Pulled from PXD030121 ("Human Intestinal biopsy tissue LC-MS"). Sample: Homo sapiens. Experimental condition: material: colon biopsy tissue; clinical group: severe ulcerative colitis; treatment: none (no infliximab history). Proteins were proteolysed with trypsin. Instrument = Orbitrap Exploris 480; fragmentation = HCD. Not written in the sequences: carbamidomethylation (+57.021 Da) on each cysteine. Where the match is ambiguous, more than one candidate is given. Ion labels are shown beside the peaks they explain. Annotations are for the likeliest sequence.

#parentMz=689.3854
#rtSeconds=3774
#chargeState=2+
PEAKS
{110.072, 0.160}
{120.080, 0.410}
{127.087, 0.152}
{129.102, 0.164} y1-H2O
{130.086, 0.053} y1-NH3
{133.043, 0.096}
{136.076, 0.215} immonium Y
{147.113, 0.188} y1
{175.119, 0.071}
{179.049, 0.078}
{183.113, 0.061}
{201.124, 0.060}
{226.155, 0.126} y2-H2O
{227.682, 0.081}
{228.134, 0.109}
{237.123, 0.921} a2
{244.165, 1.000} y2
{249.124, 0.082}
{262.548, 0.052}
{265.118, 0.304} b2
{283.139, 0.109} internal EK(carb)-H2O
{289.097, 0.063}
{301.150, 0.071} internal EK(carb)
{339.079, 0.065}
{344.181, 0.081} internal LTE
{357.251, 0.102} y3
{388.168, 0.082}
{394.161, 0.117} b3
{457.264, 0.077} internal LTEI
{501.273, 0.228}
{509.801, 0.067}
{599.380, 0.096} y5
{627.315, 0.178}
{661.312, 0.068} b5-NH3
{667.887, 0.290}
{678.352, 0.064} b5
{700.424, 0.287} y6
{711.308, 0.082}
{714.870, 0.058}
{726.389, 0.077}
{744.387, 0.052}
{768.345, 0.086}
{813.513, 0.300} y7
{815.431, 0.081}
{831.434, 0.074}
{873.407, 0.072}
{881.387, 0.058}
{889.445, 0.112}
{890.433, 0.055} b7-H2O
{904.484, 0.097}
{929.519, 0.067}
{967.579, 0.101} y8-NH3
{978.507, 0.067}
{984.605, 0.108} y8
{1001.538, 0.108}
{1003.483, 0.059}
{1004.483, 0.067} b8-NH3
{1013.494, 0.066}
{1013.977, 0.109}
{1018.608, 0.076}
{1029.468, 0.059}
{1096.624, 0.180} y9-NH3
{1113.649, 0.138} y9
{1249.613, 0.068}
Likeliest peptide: TYEK(carb)LTEIIPK (90%)
Chemical formula: C63H104N14O20 | Monoisotopic mass: 1376.7551 Da | Matched intensity: 56% | Bond coverage: 8 of 10 | Protein: Integrin beta-2 (ITGB2, P05107) | Protein's organism: Homo sapiens | Precursor neutral mass: 1376.756 Da | Residues whose order the peaks leave open: T1-Y2, E7-I8